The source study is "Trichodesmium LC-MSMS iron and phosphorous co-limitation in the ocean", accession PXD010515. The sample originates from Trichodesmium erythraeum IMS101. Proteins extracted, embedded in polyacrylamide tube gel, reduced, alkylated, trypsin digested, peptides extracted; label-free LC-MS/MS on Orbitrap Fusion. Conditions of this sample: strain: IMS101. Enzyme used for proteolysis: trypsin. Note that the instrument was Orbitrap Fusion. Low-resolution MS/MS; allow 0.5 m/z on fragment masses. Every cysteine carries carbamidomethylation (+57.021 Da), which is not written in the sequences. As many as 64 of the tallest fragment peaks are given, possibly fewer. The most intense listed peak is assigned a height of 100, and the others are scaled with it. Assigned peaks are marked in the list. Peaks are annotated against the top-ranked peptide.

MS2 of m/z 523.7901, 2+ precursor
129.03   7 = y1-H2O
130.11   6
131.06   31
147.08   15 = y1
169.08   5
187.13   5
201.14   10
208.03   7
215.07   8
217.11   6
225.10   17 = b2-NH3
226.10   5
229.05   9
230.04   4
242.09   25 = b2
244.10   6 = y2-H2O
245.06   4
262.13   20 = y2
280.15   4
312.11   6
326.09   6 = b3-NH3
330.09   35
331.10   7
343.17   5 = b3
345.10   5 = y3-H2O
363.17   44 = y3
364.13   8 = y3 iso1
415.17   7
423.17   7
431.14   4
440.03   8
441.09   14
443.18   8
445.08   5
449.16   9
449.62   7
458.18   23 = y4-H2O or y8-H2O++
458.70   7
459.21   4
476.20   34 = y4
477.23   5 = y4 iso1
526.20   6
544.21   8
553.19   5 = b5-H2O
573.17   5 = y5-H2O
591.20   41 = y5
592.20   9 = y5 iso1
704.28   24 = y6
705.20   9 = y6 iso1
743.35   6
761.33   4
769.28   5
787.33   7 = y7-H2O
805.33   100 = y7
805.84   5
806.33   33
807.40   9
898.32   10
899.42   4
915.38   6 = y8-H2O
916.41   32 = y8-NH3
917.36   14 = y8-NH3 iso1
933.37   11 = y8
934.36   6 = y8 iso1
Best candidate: IQTLDITDK (0.99)
Modified residues: none; Calculated mass: 1045.5655 Da; Explained intensity: 60%; Bond coverage: 8 of 8; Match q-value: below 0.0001; Protein's organism: Trichodesmium erythraeum; Neutral mass: 1045.566 Da; Residues whose order the peaks leave open: none